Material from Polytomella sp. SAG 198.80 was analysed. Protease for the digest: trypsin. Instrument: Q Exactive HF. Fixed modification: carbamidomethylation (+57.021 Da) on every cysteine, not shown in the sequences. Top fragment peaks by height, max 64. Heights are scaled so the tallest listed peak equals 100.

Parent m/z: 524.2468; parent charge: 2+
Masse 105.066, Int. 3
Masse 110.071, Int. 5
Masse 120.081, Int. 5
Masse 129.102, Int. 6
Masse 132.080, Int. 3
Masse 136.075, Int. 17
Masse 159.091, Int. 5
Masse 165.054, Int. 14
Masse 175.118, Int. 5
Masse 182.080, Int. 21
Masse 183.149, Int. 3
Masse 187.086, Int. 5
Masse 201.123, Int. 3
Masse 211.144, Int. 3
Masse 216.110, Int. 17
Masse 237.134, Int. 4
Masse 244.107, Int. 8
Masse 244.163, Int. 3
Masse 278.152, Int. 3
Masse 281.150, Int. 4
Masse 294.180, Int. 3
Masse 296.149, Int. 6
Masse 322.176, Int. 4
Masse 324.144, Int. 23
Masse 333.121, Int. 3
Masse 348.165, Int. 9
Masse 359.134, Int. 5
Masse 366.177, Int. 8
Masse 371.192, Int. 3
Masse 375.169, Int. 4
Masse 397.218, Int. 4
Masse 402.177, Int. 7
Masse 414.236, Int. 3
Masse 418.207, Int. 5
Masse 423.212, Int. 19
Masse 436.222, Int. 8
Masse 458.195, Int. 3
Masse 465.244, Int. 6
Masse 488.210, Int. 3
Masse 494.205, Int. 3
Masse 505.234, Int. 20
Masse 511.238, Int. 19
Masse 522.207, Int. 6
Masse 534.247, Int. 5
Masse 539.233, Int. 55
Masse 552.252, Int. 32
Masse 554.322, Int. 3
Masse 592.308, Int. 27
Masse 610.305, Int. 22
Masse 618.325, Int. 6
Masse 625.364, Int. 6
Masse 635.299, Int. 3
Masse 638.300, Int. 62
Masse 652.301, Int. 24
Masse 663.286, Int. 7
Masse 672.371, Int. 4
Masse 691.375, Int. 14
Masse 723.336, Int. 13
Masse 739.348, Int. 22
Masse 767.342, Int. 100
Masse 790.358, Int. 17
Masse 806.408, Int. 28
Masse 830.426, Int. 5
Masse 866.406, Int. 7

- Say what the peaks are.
  y_1 +Y 182.080; y_2 +V 281.150; b_3 +SQW 402.177; b_4 +H 539.233; b_5 +V 638.300; b_6 +E 767.342; b_7 +V 866.406; b_4-NH3 522.207; b_6-H2O^2 375.169; a_4 511.238; a_5 610.305; a_6 739.348; int(HVE-H2O) 348.165; int(HVE) 366.177; int(WHV) 423.212; int(HVEV) 465.244; int(WHVE) 552.252; Imm-H 110.071; Imm-Y 136.075; Imm-W 159.091

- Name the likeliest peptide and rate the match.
  SQWHVEVY - confident, 98%

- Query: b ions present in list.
  b3, b4, b5, b6 and b7.

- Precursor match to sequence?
  The error is -3.0 ppm, given a calculated m/z of 524.2483.